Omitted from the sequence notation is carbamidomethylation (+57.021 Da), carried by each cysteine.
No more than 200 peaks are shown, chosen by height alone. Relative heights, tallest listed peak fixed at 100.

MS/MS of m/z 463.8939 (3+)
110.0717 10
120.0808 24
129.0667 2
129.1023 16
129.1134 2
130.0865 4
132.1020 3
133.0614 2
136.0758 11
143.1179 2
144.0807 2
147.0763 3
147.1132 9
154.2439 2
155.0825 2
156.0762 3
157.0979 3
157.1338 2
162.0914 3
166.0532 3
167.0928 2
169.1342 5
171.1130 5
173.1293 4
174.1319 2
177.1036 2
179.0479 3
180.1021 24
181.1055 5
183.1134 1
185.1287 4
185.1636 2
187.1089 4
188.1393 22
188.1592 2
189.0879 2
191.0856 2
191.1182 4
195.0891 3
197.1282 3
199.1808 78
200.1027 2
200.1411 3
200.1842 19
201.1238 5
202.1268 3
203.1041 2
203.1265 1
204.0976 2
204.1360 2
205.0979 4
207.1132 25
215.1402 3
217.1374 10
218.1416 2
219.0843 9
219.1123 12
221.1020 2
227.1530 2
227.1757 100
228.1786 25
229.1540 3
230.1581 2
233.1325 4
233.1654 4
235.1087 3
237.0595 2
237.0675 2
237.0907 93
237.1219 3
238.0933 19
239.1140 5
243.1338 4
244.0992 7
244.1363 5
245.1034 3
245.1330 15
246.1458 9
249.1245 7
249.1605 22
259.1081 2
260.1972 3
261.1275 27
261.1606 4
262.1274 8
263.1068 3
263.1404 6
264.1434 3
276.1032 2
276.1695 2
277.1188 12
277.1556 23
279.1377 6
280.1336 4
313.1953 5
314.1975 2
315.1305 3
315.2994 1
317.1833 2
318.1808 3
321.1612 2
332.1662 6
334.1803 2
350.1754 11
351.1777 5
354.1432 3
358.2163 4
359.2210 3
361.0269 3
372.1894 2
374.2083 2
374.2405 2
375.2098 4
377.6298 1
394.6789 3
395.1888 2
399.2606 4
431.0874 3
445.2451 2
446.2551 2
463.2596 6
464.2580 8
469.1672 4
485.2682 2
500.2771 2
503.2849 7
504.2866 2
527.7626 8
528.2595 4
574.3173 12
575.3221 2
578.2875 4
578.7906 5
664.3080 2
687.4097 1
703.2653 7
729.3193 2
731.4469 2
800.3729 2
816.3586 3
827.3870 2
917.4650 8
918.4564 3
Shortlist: {"SFTHDDLAENLK": "95%"}
PTMs: none; Formula: C60H92N16O22; Calculated mass: 1388.6572 Da; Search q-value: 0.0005; Protein: UDP-glucuronosyltransferase (ugt1a1, F1QAF6); Neutral mass: 1388.660 Da
Peaks accounted for:
y1 147.1132
y2 260.1972
y3 374.2405
y4 503.2849
y5 574.3173
y6 687.4097
y8 917.4650
y9^2+ 527.7626
y10^2+ 578.2875
b2 235.1087
b6 703.2653
b7 816.3586
y1-H2O 129.1023
y1-NH3 130.0865
y4-H2O 485.2682
a2 207.1132
H immonium 110.0717
F immonium 120.0808
y4 iso1 504.2866
y9^2+ iso1 528.2595
y5 iso1 575.3221
y10^2+ iso1 578.7906

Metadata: The sample was taken from Danio rerio. Tissue lysis in NP-40 buffer, reduction/alkylation, protein aggregation capture on magnetic beads, trypsin/LysC digestion, C18 desalting; nanoLC 50 cm C18, 195 min gradient, Orbitrap Exploris 480 DDA Top15 HCD. The proteins were cleaved with trypsin. Run on Orbitrap Exploris 480, fragmented with HCD.